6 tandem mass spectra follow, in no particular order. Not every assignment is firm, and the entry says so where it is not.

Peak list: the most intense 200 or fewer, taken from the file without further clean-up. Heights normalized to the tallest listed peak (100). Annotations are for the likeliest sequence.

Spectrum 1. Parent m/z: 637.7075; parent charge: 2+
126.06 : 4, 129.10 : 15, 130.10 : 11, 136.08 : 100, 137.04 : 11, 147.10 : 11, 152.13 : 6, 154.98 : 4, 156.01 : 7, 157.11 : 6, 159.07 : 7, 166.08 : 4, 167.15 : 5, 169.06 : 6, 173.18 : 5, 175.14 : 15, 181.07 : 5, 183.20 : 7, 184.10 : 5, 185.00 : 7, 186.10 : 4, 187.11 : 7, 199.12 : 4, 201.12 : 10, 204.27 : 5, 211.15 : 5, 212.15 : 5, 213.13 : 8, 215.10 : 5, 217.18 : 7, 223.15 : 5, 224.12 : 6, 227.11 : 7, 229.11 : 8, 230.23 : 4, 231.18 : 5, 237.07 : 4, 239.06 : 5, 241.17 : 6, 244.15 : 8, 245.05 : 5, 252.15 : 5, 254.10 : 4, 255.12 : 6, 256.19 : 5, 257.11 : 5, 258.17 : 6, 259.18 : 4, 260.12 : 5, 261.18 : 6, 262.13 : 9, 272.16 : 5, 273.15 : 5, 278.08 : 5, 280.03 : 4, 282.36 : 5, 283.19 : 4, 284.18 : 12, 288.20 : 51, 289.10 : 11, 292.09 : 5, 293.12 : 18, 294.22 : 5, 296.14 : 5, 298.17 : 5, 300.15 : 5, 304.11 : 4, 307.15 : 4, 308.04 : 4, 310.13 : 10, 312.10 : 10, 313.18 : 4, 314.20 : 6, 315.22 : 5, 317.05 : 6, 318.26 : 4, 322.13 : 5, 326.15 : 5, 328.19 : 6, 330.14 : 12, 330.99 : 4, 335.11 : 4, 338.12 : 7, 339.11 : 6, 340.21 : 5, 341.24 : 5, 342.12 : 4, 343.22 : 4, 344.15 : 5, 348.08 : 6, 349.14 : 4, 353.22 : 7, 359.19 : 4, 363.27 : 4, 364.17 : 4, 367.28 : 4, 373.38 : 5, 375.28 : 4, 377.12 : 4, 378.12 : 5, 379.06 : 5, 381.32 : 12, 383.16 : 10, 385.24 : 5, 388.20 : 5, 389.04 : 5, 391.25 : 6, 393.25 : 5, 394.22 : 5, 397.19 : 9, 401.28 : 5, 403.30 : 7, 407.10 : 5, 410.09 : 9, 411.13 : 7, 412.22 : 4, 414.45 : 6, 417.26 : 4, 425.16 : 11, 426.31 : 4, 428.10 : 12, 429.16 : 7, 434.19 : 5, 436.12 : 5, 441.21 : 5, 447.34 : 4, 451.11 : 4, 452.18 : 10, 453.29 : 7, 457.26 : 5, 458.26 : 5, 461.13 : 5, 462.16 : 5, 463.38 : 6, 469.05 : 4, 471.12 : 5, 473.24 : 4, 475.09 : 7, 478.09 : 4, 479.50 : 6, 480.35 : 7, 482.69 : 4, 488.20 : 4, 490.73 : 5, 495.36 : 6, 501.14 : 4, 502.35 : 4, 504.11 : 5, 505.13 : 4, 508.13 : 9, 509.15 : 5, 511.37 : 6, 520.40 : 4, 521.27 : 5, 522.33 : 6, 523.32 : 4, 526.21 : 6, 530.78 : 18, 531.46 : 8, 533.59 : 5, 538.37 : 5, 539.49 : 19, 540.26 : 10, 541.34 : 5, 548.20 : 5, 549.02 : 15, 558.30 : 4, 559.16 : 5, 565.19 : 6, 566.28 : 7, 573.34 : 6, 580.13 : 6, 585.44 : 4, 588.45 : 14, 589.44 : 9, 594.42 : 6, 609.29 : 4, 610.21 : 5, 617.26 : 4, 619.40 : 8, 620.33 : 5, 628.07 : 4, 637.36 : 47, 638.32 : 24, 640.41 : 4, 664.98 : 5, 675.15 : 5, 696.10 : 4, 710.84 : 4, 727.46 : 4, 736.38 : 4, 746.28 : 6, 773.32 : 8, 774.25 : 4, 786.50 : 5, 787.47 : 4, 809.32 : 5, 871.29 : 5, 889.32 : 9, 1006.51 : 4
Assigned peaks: 175.14 is y1 +R, 288.20 is y2 +I, 129.10 is b2 +AG, 258.17 is b3 +E, 425.16 is b4 +S[+79.9663], 407.10 is b4-H2O, 588.45 is parent-H3PO4^2, 426.31 is b4 13C
Call: AGES[+79.9663]Y[+79.9663]T[+79.9663]HIR picked at isotope +1 (0.99)
From protein: SH2 domain-containing protein 3C (Sh2d3c, Q9QZS8) | Position in protein: 269-277 | Precursor neutral mass: 1273.400 Da (M+1 peak)

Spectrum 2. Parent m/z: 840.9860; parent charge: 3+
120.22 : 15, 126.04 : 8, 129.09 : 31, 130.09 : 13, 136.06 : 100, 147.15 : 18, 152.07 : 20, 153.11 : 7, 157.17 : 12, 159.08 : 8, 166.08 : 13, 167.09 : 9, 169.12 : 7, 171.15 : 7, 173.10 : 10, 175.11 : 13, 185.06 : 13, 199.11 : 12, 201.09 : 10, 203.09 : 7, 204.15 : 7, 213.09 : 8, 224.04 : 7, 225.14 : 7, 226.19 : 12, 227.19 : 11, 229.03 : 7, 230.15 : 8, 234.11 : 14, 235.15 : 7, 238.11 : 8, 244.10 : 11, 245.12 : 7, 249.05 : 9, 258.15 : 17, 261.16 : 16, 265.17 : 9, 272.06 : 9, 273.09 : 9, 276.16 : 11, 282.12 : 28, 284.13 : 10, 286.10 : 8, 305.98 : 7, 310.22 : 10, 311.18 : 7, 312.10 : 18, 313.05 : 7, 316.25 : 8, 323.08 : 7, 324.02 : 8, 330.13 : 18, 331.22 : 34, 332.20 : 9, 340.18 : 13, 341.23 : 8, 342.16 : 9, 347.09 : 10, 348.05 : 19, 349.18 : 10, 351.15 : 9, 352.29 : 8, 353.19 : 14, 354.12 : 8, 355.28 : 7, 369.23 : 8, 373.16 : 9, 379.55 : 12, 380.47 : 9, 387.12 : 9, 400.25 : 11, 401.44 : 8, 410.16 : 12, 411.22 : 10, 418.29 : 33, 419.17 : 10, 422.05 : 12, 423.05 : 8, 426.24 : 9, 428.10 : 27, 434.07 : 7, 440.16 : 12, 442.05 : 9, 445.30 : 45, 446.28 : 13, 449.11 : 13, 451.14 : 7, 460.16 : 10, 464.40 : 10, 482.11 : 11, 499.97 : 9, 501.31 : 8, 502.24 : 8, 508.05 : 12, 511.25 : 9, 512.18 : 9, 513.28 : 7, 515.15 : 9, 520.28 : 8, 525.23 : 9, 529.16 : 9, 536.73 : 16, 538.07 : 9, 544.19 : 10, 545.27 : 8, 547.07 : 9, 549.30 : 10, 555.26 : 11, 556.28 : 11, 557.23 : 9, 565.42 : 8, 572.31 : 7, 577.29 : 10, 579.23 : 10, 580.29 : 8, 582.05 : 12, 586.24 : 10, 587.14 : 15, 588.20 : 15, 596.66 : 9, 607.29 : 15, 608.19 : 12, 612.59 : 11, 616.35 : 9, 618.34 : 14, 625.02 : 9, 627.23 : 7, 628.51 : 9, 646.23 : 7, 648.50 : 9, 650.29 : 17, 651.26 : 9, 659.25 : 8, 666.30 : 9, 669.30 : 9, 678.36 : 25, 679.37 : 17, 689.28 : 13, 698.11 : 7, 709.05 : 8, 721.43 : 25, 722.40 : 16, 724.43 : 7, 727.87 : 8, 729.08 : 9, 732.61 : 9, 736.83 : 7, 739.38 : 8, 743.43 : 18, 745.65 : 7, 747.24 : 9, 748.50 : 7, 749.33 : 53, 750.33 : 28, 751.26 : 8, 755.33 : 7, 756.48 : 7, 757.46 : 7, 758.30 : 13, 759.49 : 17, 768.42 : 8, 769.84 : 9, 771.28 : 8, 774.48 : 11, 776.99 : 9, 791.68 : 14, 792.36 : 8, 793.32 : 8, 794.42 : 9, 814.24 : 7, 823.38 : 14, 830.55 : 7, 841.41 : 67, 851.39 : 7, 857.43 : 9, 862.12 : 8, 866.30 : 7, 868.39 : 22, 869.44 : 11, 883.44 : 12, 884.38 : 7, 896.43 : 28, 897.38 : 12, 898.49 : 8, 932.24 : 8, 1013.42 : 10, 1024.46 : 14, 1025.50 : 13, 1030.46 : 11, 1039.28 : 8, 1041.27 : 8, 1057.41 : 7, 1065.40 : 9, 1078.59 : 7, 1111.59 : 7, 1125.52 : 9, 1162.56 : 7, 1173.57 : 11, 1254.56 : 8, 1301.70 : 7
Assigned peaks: 147.15 is y1 +K, 234.11 is y2 +S, 331.22 is y3 +P, 418.29 is y4 +S, 618.34 is y6 +AE, 627.23 is y11^2, 258.15 is b2 +RT, 607.29 is b5 +EGY, 678.36 is b6 +A, 896.43 is b8 +AF, 1024.46 is b9 +Q, 400.25 is y4-H2O, 369.23 is b3-H2O, 426.24 is b4-H2O, 230.15 is a2, 129.09 is a1 or y1-H2O, 749.33 is b7 or y13^2, 136.06 is immonium Y, 419.17 is y4 13C, 897.38 is b8 13C
Call: RTEGYAAFQEDS[+79.9663]S[+79.9663]GDEAESPSK (0.90)
Mass error: -0.2 ppm | From protein: RalA-binding protein 1 (Ralbp1, Q62172) | Position in protein: 81-102 | Precursor neutral mass: 2519.936 Da

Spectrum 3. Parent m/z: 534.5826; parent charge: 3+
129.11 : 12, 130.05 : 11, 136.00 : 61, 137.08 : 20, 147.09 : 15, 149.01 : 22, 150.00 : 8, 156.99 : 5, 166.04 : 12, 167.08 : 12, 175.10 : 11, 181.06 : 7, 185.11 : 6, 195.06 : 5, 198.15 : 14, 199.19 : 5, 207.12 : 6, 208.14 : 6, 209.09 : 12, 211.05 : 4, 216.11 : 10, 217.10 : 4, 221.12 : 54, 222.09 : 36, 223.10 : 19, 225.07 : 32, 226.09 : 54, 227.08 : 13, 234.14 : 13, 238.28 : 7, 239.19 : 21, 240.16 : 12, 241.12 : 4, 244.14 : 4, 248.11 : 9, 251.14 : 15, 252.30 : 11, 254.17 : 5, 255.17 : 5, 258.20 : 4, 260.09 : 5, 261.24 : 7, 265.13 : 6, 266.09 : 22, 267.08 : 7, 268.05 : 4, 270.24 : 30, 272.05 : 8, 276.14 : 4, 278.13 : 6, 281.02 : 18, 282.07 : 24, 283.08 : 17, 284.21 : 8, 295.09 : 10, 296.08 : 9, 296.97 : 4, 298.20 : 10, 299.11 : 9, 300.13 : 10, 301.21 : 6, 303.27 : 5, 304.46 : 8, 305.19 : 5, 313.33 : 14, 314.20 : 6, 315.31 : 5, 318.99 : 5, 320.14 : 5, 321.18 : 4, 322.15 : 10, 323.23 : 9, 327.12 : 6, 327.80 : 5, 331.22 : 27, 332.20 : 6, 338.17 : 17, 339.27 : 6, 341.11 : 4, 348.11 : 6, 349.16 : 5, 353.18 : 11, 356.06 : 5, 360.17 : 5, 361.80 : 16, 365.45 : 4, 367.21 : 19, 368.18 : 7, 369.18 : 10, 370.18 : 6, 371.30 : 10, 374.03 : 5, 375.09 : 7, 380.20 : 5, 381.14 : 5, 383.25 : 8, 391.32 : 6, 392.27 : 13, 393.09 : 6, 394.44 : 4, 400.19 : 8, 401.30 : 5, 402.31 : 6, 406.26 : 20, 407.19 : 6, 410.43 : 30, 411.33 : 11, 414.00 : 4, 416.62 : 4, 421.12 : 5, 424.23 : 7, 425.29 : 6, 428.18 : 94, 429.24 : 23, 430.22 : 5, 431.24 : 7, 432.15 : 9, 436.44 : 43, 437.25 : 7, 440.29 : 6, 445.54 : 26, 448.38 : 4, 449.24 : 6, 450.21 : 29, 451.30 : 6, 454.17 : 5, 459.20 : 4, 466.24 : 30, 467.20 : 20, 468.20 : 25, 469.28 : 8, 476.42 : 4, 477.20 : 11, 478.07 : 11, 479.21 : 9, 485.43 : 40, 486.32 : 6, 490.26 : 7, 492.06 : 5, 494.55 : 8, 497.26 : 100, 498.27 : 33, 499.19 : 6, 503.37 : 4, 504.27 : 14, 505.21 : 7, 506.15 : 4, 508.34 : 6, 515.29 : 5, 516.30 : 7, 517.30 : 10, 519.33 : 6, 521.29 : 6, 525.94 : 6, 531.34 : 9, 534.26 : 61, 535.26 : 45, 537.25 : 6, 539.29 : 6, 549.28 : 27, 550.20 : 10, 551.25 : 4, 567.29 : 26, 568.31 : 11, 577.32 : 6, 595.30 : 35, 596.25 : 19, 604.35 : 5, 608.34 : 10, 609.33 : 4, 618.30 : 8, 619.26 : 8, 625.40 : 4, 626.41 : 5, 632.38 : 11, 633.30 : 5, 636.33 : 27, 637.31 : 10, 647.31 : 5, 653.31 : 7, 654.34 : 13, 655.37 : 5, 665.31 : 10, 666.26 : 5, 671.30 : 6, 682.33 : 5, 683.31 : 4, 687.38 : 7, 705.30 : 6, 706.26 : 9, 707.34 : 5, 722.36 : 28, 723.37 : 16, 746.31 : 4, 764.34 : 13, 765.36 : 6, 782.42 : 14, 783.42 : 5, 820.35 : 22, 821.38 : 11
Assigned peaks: 147.09 is y1 +K, 595.30 is y5, 820.35 is y7 +PQ, 129.11 is b2 +GA, 266.09 is b3 +H, 367.21 is b4 +T, 468.20 is b5 +T, 567.29 is b6 +V, 654.34 is b7 +S, 782.42 is b8 +Q, 504.27 is b10^2 +PQ, 216.11 is y2-H3PO4, 400.19 is y4-H3PO4, 497.26 is y5-H3PO4, 625.40 is y6-H3PO4, 368.18 is b4 13C, 568.31 is b6 13C, 655.37 is b7 13C, 783.42 is b8 13C, 821.38 is y7 13C
Call: GAHTTVSQPQPSPS[+79.9663]K (0.60) / GAHTTVSQPQPS[+79.9663]PSK (0.35)
Positional isomers that this scan does not fully resolve.
From protein: NCK-interacting protein with SH3 domain (Nckipsd, Q9ESJ4) | Position in protein: 243-257 | Precursor neutral mass: 1600.726 Da

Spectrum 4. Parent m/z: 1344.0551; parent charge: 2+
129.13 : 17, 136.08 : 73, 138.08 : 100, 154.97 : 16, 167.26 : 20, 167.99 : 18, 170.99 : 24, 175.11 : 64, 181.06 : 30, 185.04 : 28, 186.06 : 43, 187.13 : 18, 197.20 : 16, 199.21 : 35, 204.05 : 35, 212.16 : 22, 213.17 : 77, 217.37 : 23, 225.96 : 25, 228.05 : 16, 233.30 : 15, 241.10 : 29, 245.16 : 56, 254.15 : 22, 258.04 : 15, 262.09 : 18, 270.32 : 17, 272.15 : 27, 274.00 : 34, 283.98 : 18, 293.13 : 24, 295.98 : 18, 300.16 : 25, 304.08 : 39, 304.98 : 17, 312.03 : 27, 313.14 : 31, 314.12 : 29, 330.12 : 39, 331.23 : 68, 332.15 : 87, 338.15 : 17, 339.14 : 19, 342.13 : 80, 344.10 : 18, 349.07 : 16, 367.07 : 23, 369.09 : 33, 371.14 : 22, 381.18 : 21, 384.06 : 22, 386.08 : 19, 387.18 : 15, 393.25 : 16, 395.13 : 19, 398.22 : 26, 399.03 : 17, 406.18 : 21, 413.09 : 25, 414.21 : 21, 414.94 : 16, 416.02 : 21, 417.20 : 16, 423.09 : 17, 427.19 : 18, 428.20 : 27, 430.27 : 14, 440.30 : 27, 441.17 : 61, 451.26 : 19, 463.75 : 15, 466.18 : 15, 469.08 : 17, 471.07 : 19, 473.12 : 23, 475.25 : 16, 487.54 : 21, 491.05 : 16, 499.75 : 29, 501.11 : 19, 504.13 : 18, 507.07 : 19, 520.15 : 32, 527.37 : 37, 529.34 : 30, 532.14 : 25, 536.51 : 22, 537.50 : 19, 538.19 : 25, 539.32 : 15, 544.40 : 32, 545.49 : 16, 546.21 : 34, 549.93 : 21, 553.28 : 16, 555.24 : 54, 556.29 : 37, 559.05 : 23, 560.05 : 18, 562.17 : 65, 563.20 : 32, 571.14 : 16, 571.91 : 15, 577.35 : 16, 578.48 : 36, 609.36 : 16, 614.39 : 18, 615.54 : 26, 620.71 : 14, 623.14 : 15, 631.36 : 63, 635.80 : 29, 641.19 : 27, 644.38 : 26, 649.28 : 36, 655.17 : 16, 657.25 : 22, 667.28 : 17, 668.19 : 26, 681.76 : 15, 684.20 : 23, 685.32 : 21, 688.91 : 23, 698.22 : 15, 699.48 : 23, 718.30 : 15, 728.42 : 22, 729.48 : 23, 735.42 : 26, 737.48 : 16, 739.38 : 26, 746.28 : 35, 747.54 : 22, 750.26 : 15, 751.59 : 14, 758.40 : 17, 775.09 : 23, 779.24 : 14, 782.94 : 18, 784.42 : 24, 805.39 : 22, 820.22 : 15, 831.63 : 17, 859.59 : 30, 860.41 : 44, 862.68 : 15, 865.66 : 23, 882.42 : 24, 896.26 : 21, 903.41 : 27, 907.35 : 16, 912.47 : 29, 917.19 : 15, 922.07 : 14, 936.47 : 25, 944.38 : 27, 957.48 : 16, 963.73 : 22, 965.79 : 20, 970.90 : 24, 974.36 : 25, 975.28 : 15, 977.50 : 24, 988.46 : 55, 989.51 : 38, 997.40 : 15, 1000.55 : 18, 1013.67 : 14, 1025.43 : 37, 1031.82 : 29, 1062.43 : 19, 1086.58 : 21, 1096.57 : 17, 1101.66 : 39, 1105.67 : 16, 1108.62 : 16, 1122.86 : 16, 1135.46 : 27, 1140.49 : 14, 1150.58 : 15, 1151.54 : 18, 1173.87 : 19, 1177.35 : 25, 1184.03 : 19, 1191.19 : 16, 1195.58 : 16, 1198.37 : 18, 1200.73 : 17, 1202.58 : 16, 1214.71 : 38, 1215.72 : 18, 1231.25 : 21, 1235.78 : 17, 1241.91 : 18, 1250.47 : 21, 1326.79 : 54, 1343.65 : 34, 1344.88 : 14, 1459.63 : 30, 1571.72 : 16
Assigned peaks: 175.11 is y1 +R, 562.17 is y4 +EEE, 332.15 is b3 +ESD, 903.41 is b8, 631.36 is y5-H3PO4, 746.28 is y6-H3PO4, 988.46 is y8-H3PO4, 1571.72 is y13-H3PO4, 657.25 is b6-H2O, 532.14 is a5, 304.08 is y2 or a3, 957.48 is y7 or y16-H3PO4^2, 563.20 is y4 13C, 989.51 is y8-H3PO4 13C
Call: ESDMPDEVNIDELLELDS[+79.9663]EEER picked at isotope +1 (0.99)
From protein: Protein phosphatase 1 regulatory subunit 14A (Ppp1r14a, Q91VC7) | Position in protein: 68-89 | Precursor neutral mass: 2686.096 Da (M+1 peak)

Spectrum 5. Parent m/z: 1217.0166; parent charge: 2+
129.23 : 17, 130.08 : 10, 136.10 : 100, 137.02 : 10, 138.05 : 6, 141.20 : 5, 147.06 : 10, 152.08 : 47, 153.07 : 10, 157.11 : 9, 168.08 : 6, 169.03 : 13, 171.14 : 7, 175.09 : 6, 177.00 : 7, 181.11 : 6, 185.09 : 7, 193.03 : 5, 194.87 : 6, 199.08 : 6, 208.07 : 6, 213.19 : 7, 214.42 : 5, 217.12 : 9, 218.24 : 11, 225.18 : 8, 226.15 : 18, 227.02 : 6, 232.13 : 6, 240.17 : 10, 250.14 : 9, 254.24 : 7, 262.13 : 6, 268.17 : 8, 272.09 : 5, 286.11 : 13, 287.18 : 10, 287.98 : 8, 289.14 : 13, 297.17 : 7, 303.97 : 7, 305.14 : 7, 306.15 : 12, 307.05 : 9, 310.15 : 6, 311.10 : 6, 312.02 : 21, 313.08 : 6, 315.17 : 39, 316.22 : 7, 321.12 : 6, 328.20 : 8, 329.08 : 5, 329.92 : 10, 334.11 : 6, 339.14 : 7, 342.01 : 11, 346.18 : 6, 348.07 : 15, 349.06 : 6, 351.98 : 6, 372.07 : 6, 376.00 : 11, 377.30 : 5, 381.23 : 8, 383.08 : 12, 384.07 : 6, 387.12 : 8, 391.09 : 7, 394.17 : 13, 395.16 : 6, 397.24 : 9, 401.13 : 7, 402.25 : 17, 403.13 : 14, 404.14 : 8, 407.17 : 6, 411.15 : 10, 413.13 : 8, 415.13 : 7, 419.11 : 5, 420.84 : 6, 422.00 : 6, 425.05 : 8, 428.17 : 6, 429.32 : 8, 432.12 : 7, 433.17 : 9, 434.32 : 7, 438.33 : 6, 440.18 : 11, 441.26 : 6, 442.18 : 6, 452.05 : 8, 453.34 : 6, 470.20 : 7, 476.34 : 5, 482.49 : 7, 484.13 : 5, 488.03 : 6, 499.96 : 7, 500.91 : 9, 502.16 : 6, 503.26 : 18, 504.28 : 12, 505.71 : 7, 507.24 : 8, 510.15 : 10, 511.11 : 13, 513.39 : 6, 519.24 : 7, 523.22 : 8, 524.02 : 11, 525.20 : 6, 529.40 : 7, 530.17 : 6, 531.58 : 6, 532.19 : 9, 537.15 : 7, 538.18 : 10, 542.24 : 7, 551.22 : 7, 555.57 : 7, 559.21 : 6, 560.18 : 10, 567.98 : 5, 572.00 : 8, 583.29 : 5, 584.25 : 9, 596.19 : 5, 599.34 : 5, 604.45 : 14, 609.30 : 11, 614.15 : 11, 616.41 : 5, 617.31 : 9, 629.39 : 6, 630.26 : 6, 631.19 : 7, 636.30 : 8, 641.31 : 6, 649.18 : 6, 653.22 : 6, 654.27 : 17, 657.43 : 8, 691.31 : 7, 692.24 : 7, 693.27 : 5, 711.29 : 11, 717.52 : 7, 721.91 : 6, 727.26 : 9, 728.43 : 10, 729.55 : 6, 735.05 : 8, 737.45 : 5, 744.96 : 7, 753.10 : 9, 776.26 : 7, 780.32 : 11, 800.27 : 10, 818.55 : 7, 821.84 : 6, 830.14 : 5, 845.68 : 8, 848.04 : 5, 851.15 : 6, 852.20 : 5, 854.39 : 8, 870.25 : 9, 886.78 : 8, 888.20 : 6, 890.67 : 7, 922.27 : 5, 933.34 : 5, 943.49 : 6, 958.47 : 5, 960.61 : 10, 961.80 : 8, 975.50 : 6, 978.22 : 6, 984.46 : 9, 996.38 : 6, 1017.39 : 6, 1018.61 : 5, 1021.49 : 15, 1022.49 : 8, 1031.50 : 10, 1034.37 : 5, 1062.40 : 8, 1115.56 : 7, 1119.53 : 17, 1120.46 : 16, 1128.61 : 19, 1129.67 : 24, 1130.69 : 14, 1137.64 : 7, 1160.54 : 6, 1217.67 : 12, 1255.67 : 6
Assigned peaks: no ion series assigned
Call: no peptide assigned
Precursor neutral mass: 2432.019 Da

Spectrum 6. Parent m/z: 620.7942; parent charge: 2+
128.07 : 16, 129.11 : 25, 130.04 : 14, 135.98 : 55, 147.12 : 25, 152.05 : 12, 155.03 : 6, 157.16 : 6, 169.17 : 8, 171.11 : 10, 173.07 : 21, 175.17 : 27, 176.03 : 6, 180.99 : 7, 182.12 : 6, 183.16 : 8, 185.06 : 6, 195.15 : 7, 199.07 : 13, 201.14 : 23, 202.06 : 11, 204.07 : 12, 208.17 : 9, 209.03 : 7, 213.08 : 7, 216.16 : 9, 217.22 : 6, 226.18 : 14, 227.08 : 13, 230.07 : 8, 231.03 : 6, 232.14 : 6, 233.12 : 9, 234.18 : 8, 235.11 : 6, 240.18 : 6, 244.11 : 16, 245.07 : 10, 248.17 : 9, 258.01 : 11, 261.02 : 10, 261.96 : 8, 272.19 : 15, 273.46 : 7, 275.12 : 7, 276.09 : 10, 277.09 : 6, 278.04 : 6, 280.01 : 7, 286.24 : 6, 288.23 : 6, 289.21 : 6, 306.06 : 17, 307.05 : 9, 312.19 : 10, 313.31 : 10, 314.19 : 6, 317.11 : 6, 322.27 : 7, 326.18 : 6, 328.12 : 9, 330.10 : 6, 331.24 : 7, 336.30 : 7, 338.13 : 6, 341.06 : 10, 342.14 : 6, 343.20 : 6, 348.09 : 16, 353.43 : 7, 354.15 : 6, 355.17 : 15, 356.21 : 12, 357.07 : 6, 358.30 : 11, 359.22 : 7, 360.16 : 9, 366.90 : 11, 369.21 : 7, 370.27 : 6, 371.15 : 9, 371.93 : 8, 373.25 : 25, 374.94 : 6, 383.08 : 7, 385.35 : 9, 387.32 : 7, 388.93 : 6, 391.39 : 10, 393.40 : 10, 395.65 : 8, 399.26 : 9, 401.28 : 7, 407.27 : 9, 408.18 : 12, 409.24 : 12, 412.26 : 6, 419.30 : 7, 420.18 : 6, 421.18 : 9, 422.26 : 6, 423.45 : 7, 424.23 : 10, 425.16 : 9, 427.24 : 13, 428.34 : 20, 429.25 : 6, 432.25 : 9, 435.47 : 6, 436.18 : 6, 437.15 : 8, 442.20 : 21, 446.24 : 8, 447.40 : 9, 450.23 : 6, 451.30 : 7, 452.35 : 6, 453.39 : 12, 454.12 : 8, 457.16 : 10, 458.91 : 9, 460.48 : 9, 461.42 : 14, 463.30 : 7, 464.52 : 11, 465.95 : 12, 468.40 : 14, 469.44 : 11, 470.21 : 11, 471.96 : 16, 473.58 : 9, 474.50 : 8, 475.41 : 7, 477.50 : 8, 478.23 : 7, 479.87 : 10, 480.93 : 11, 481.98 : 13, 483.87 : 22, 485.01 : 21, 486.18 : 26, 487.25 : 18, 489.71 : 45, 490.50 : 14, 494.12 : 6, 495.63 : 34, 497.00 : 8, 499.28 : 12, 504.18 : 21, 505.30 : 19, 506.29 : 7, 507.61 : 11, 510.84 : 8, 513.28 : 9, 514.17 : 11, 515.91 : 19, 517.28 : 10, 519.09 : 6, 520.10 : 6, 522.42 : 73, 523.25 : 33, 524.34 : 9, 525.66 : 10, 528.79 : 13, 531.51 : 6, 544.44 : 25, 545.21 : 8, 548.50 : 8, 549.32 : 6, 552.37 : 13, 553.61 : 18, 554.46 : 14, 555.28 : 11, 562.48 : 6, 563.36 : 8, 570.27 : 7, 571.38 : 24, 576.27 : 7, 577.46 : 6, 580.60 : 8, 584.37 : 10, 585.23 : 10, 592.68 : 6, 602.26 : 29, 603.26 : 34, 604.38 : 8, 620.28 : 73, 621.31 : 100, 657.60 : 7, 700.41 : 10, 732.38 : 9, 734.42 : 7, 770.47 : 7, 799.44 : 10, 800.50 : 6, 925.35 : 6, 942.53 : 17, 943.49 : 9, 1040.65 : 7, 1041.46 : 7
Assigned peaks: 147.12 is y1 +K, 276.09 is y2 +E, 373.25 is y3 +P, 925.35 is y8, 201.14 is b2 +VT, 486.18 is b5 +DGI, 129.11 is y1-H2O, 942.53 is y9-H3PO4, 522.42 is y10-H3PO4^2, 183.16 is b2-H2O, 355.17 is b4-H2O or y3-H2O, 943.49 is y9-H3PO4 13C
Call: VTDGIS[+79.9663]KSPEK (0.50) / VTDGISKS[+79.9663]PEK (0.35) / VT[+79.9663]DGISKSPEK (0.15)
Positional isomers that this scan does not fully resolve.
From protein: Microtubule-associated protein 2 (Map2, P20357) | Position in protein: 1532-1542 | Precursor neutral mass: 1239.574 Da

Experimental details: Taxon: Mus musculus. The measurements were made on Orbitrap Fusion Lumos. Fragment m/z values are accurate only to about 0.5.